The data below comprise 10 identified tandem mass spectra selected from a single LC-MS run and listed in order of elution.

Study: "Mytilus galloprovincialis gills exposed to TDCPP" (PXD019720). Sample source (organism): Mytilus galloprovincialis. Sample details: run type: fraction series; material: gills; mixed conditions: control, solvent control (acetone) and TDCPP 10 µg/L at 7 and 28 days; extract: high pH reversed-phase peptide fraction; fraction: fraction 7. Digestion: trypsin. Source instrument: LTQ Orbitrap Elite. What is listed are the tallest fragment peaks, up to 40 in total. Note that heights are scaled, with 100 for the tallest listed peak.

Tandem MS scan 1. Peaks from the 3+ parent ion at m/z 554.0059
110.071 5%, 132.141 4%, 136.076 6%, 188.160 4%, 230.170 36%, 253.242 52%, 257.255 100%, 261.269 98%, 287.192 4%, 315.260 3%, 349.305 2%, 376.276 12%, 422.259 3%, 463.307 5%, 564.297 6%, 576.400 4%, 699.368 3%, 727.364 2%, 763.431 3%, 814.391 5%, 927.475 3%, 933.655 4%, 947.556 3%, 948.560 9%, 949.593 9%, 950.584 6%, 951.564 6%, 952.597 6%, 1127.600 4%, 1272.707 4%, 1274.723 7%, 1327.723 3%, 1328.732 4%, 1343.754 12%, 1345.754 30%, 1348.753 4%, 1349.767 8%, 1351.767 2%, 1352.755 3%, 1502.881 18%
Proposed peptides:
- [TMT6plex]-GYNYSLK[TMT6plex]K[TMT6plex] | 90%
Elemental formula: C69[13C]12H129N14[15N]3O19; Calculated mass: 1658.9964 Da; Backbone bonds with an ion: 6 of 7; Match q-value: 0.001; Observed mass: 1658.996 Da
Identified fragments:
immonium Y: 136.08
cleaved tag: 230.17
b1: 287.19
y1: 376.28
a2: 422.26
b3: 564.30
a4: 699.37
b4: 727.36
b5: 814.39
b6: 927.48
y4: 933.66

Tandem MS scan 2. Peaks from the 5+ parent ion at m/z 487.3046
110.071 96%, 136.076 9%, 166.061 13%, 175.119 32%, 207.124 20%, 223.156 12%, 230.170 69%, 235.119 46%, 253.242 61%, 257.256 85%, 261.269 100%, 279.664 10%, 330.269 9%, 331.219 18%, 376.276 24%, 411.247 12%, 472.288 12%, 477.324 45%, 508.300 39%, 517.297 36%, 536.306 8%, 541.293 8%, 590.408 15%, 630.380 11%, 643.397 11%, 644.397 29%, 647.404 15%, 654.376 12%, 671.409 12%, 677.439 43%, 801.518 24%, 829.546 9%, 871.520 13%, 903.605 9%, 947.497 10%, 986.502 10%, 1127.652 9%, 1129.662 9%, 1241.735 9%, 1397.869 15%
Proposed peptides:
- [TMT6plex]-K[TMT6plex]VDPHLQVEVK[TMT6plex]PSIR | 90%
Elemental formula: C102[13C]12H193N26[15N]3O28; Calculated mass: 2431.4883 Da; Backbone bonds with an ion: 5 of 14; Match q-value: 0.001; Species: Mytilus galloprovincialis; Observed mass: 2431.487 Da
Identified fragments:
immonium H: 110.07
y1: 175.12
cleaved tag: 230.17
y4: 472.29
b7-NH3^2: 630.38
b3: 801.52
y5: 829.55
y10: 1397.87

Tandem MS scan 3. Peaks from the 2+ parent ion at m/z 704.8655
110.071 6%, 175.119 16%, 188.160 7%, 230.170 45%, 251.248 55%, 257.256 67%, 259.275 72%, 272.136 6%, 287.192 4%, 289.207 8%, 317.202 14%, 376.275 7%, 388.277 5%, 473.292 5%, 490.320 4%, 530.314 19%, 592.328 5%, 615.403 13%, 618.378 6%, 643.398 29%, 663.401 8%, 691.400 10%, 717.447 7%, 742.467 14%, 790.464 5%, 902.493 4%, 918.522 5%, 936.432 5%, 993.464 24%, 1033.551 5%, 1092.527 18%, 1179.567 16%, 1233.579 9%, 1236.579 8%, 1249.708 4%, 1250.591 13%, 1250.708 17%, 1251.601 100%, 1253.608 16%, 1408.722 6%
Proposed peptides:
- [TMT6plex]-SVGGIVC[Carbamidomethyl]SMNR | 99%
Elemental formula: C54[13C]4H102N17[15N]O18S2; Calculated mass: 1407.7165 Da; Backbone bonds with an ion: 8 of 10; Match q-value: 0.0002; Observed mass: 1407.716 Da
Identified fragments:
y1: 175.12
cleaved tag: 230.17
y2-NH3: 272.14
a1: 289.21
b1: 317.20
a2: 388.28
b3: 473.29
b4: 530.31
a5: 615.40
b5: 643.40
b6: 742.47
b7: 902.49
y8: 936.43
y9: 993.46
y10: 1092.53
parent: 1408.72

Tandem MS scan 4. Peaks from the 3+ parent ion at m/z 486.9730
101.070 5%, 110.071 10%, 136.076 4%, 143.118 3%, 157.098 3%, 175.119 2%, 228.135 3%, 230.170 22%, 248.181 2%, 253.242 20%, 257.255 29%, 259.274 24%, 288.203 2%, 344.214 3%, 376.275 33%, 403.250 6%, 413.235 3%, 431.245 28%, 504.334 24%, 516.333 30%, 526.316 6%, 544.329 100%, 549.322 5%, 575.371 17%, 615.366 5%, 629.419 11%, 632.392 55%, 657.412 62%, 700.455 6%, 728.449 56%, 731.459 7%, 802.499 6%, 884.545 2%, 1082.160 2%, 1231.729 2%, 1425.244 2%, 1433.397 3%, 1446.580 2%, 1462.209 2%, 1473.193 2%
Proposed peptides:
- [TMT6plex]-GGSIIAVGAQK[TMT6plex] | 99%
Elemental formula: C59[13C]8H117N15[15N]2O18; Calculated mass: 1457.8972 Da; Backbone bonds with an ion: 9 of 10; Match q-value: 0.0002; Species: Mytilus galloprovincialis; Observed mass: 1457.897 Da
Identified fragments:
immonium Q: 101.07
internal VG: 157.10
internal AVG: 228.14
cleaved tag: 230.17
b2: 344.21
y1: 376.28
a3: 403.25
b3-H2O: 413.24
b3: 431.25
y2: 504.33
a4: 516.33
b4-H2O: 526.32
b4: 544.33
y3: 575.37
y4-NH3: 615.37
a5: 629.42
y4: 632.39
b5: 657.41
a6: 700.46
b6: 728.45
y5: 731.46
y6: 802.50
b8: 884.55

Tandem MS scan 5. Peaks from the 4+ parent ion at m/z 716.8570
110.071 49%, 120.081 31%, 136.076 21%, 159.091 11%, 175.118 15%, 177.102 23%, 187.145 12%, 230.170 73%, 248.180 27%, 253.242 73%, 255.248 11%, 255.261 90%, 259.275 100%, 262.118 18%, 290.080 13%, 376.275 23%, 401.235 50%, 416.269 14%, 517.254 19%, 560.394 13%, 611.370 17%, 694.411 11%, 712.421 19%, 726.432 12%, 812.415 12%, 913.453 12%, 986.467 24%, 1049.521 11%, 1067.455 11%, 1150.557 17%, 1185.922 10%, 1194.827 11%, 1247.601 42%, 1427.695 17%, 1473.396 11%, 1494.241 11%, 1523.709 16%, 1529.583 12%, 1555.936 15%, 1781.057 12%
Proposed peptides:
- [TMT6plex]-GNPITLEC[Carbamidomethyl]EVTSSPTHTSVYWTR | 90%
Elemental formula: C122[13C]4H195N32[15N]O41S; Calculated mass: 2863.4013 Da; Backbone bonds with an ion: 7 of 22; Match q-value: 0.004; Species: Mytilus galloprovincialis; Observed mass: 2863.399 Da
Identified fragments:
immonium H: 110.07
immonium Y: 136.08
immonium W: 159.09
y1: 175.12
cleaved tag: 230.17
b2: 401.24
b4: 611.37
b5-H2O: 694.41
b5: 712.42
y8: 1049.52
y9: 1150.56
y10: 1247.60

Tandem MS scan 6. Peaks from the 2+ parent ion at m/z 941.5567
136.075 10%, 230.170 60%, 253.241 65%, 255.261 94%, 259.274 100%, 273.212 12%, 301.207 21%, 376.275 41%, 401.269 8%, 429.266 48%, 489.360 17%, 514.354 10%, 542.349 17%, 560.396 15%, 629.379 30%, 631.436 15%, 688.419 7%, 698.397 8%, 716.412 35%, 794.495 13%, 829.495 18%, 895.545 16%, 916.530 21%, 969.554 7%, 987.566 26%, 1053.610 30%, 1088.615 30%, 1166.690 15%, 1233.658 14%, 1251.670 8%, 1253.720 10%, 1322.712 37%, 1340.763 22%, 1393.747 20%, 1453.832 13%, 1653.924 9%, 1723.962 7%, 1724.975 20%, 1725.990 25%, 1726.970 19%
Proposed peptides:
- [TMT6plex]-AQLSSLSATYAALK[TMT6plex] | 99%
Elemental formula: C79[13C]8H146N18[15N]2O25; Calculated mass: 1881.0977 Da; Backbone bonds with an ion: 13 of 13; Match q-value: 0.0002; Observed mass: 1881.099 Da
Identified fragments:
immonium Y: 136.08
cleaved tag: 230.17
a1: 273.21
b1: 301.21
y1: 376.28
a2: 401.27
b2: 429.27
y2: 489.36
a3: 514.35
b3: 542.35
y3: 560.40
b4: 629.38
y4: 631.44
a5: 688.42
b5-H2O: 698.40
b5: 716.41
y5: 794.50
b6: 829.50
y6: 895.55
b7: 916.53
b8-H2O: 969.55
b8: 987.57
y8: 1053.61
b9: 1088.62
y9: 1166.69
b10-H2O: 1233.66
b10: 1251.67
y10: 1253.72
b11: 1322.71
y11: 1340.76
b12: 1393.75
y12: 1453.83

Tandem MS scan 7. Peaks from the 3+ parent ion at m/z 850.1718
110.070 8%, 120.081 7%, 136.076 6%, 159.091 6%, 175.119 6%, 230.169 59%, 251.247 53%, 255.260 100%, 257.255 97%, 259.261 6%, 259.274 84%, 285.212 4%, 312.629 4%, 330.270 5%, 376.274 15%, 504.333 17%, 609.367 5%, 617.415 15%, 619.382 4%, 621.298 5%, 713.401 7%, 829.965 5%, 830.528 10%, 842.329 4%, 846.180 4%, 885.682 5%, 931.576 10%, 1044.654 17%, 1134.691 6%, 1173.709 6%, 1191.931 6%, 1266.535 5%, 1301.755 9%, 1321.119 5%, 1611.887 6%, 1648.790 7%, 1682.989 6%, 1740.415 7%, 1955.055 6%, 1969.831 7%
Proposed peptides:
- [TMT6plex]-M[Oxidation]LTGELK[TMT6plex]QELTNVLQK[TMT6plex] | 99%
Elemental formula: C104[13C]12H201N24[15N]3O33S; Calculated mass: 2547.4914 Da; Backbone bonds with an ion: 8 of 15; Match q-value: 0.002; Species: Mytilus galloprovincialis; Observed mass: 2547.494 Da
Identified fragments:
cleaved tag: 230.17
y1: 376.27
y2: 504.33
y3: 617.42
b5-CH4SO: 713.40
y5: 830.53
y6: 931.58
y7: 1044.65
y8: 1173.71
y9: 1301.76

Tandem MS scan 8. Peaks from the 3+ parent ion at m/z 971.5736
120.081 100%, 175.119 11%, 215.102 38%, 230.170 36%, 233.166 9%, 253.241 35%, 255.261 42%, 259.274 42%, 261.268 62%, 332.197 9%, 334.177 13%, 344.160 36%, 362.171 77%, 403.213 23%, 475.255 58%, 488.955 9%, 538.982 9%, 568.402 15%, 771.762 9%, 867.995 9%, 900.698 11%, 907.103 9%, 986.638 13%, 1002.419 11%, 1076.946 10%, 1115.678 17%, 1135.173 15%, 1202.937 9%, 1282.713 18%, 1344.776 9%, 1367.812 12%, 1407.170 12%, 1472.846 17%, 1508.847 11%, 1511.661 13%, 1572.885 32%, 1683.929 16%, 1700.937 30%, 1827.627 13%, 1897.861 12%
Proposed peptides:
- [Acetyl]-ATFLAVPLK[TMT6plex]QTQEVELIK[TMT6plex]PMR | 90%
Elemental formula: C128[13C]8H228N30[15N]2O35S; Calculated mass: 2911.6975 Da; Backbone bonds with an ion: 8 of 20; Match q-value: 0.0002; Observed mass: 2911.699 Da
Identified fragments:
immonium F: 120.08
y1: 175.12
b2: 215.10
cleaved tag: 230.17
internal FLA: 332.20
a3: 334.18
b3-H2O: 344.16
b3: 362.17
y3: 403.21
b4: 475.26
internal PLK[TMT6plex]: 568.40
y6: 986.64
y7: 1115.68
y11: 1572.89
y12-NH3: 1683.93

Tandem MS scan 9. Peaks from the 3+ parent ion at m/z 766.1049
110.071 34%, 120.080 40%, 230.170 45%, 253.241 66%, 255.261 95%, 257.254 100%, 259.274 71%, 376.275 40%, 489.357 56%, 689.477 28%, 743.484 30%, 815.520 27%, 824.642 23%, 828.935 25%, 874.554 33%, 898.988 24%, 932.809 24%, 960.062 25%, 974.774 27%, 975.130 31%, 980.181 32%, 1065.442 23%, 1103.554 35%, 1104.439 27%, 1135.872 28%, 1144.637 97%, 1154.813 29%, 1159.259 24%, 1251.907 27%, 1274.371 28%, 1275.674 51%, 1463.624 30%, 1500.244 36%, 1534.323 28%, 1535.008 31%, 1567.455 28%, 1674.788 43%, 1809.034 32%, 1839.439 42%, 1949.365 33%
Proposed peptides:
- [TMT6plex]-LLSVTAESGGMFGGASIIK[TMT6plex] | 90%
Elemental formula: C97[13C]8H176N22[15N]2O30S; Calculated mass: 2295.2914 Da; Backbone bonds with an ion: 7 of 18; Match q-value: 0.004; Species: Mytilus galloprovincialis; Observed mass: 2295.293 Da
Identified fragments:
immonium F: 120.08
cleaved tag: 230.17
y1: 376.28
y2: 489.36
y4: 689.48
b5: 743.48
y7: 874.55
b10: 1144.64
b11: 1275.67

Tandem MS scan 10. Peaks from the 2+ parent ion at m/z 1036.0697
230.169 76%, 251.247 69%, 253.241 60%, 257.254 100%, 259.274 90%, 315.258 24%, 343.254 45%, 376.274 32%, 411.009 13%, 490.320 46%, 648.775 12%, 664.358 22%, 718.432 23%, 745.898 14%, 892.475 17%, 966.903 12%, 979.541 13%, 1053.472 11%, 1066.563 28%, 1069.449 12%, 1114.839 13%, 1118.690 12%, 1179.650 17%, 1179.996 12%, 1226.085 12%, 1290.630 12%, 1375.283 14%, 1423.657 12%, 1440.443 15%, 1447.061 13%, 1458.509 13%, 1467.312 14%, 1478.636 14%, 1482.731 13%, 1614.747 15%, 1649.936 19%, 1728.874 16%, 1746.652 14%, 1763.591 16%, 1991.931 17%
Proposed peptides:
- [TMT6plex]-IFVEFNSIIDC[Carbamidomethyl]QK[TMT6plex] | 99%
Elemental formula: C89[13C]8H153N19[15N]2O26S; Calculated mass: 2070.1225 Da; Backbone bonds with an ion: 9 of 12; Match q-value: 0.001; Species: Mytilus galloprovincialis; Observed mass: 2070.125 Da
Identified fragments:
cleaved tag: 230.17
a1: 315.26
b1: 343.25
y1: 376.27
b2: 490.32
y3: 664.36
b4: 718.43
y5: 892.48
b6: 979.54
b7: 1066.56
b8: 1179.65
y10: 1482.73
y12: 1728.87